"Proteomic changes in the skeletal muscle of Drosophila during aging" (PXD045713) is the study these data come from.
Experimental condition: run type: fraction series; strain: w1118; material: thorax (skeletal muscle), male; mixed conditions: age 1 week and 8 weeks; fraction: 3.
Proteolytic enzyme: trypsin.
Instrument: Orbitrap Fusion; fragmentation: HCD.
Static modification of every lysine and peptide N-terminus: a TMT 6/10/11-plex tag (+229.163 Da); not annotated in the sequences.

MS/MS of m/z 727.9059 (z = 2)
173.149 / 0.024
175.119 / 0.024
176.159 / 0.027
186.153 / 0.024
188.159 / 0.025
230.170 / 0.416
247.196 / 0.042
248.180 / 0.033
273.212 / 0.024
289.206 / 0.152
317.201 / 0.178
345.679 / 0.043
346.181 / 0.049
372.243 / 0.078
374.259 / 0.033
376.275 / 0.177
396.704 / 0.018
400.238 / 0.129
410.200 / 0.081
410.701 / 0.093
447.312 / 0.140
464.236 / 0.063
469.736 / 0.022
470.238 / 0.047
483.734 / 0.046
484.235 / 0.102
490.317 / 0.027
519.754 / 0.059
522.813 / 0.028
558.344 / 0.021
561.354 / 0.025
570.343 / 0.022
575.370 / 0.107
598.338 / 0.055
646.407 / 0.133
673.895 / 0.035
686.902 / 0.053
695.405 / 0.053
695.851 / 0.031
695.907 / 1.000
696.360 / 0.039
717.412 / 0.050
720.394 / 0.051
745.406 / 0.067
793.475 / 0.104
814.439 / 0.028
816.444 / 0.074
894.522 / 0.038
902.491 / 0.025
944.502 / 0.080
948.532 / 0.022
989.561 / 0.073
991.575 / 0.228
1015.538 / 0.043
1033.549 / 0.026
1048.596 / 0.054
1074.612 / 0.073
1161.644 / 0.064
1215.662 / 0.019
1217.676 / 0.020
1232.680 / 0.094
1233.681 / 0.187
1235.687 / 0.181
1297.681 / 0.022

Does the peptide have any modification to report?
Yes, it carries oxidation on M2.

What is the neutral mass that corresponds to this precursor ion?
The neutral mass is 1453.797 Da, from (m/z − 1.00728) × 2.

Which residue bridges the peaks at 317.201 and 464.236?
The gap equals 147.035 and corresponds to methionine (M) with oxidation, which has a residue mass of 147.035.

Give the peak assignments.
y1 376.275, y2 447.312, y3 575.370, y4 646.407, y5 793.475, y6 894.522, y7 991.575, b1 317.201, b2 464.236, y3-NH3 558.344, y8-CH4SO 1074.612, b2-CH4SO 400.238, b4-CH4SO 598.338, b5-CH4SO 745.406, b6-CH4SO 816.444, b7-CH4SO 944.502, b8-CH4SO 1015.538, a1 289.206, p-CH4SO²⁺ 695.907, intact tag 230.170

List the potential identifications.
SM[Oxidation]PTFAQAK - secure

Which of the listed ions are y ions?
y1, y2, y3, y4, y5, y6 and y7.

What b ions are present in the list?
b1 and b2.

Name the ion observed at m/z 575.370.
It is y3 at m/z 575.370: the last 3 residues (QAK), charge 1+.

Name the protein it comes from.
RE03785p (Ugt37D1, Q8SZD9), residues 246 to 254.